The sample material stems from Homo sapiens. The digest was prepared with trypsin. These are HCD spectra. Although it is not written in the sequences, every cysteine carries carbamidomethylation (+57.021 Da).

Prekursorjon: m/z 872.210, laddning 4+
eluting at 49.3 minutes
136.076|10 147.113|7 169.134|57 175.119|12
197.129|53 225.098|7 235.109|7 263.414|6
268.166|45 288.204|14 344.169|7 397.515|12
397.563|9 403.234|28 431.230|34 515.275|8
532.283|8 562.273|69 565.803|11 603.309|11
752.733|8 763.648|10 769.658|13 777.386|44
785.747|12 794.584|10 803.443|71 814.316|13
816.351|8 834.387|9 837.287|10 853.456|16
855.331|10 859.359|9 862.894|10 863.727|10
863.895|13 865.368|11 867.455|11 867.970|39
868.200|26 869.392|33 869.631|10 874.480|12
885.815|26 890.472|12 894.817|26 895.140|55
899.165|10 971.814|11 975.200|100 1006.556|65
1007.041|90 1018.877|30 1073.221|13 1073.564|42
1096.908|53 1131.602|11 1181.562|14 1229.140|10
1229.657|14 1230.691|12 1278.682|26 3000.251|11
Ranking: {"PVAYMPASIVTSQ(+0.98)QPAGHAIHVVQQAPTVTMVR": "very weak", "PVAYMPASIVTSQQ(+0.98)PAGHAIHVVQQAPTVTMVR": "very weak", "PVAYMPASIVTSQQPAGHAIHVVQ(+0.98)QAPTVTMVR": "very weak", "PVAYMPASIVTSQQPAGHAIHVVQQ(+0.98)APTVTMVR": "very weak"}
Localization is not certain.
Species: Homo sapiens
Identified fragments for the first candidate: Y immonium at 136.076, a2 at 169.134, y1 at 175.119, b2 at 197.129, int. AY at 235.109, b3 at 268.166, a4 at 403.234, b4 at 431.230, b5 at 562.273, y10 2+ at 565.803, y7 at 803.443, y8 at 874.480, y25 3+ at 890.472, b26 3+ at 895.140, y19 2+ at 1006.556, y30 3+ at 1073.564, y23 2+ at 1229.140, y11 at 1229.657, y24 2+ at 1278.682